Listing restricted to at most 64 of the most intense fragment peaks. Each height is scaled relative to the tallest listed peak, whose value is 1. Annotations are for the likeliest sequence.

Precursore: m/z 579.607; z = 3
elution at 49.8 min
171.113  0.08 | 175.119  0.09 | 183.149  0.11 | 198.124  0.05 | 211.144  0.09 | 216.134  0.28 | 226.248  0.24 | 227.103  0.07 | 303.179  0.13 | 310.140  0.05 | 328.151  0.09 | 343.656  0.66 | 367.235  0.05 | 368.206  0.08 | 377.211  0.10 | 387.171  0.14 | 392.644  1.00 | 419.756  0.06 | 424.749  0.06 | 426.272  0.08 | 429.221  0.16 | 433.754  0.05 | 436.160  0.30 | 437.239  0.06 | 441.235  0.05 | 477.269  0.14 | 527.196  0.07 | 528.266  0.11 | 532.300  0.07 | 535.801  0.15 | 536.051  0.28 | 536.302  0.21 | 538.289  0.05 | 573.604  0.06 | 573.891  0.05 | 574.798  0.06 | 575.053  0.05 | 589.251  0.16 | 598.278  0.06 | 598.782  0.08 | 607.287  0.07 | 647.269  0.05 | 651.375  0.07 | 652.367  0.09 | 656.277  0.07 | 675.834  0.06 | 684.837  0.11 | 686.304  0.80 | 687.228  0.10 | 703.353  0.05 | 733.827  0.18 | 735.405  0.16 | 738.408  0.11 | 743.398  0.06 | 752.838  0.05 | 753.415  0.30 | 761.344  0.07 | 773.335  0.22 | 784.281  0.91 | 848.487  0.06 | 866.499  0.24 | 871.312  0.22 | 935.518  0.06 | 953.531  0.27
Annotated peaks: 175.12 [y1 +R] | 303.18 [y2 +Q] | 527.20 [y4 +GS[Phospho]] | 687.23 [y5 +C[Carbamidomethyl]] | 784.28 [y6 +P] | 392.64 [y6²⁺] | 871.31 [y7 +S] | 436.16 [y7²⁺] | 656.28 [y11²⁺] | 761.34 [y13²⁺ +PL] | 216.13 [b2 +SK] | 426.27 [b4 +PL] | 652.37 [b6 +PE] | 753.42 [b7 +T] | 377.21 [b7²⁺] | 866.50 [b8 +L] | 433.75 [b8²⁺] | 953.53 [b9 +S] | 477.27 [b9²⁺] | 429.22 [y4-H3PO4] | 589.25 [y5-H3PO4] | 686.30 [y6-H3PO4] | 343.66 [y6-H3PO4²⁺] | 773.34 [y7-H3PO4] | 387.17 [y7-H3PO4²⁺] | 607.29 [y11-H3PO4²⁺] | 647.27 [y11-H2O²⁺] | 198.12 [b2-H2O] | 735.41 [b7-H2O] | 368.21 [b7-H2O²⁺] | 848.49 [b8-H2O] | 424.75 [b8-H2O²⁺] | 935.52 [b9-H2O] | 573.60 [parent-H2O³⁺] | 183.15 [PL-CO internal] | 211.14 [PL internal] | 227.10 [PE internal] | 310.14 [PET-H2O internal] | 328.15 [PET internal] | 437.24 [PLPE internal] | 441.24 [LPET internal] | 528.27 [PETLS internal] | 538.29 [PLPET internal] | 651.38 [PLPETL internal]
Call: SKPLPETLSPC[Carbamidomethyl]GS[Phospho]QR
Confidence in the match: 99%
Modifications: carbamidomethylation on C11 and phosphorylation on S13
Molecular formula: C69H118N21O27PS
Bond coverage: 10 of 14
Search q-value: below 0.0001
Protein: Serine/arginine repetitive matrix-like protein (At4g22190, Q8L4C5)
Position in protein: 57-71
Neutral mass: 1735.799 Da
Residues the ladder does not order: S1-K2, P3-L4, P5-E6, G12-S13

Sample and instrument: Species sampled: Arabidopsis thaliana. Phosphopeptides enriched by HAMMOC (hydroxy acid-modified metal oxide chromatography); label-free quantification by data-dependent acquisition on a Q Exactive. The digestion used trypsin. Measured on Q Exactive (HCD).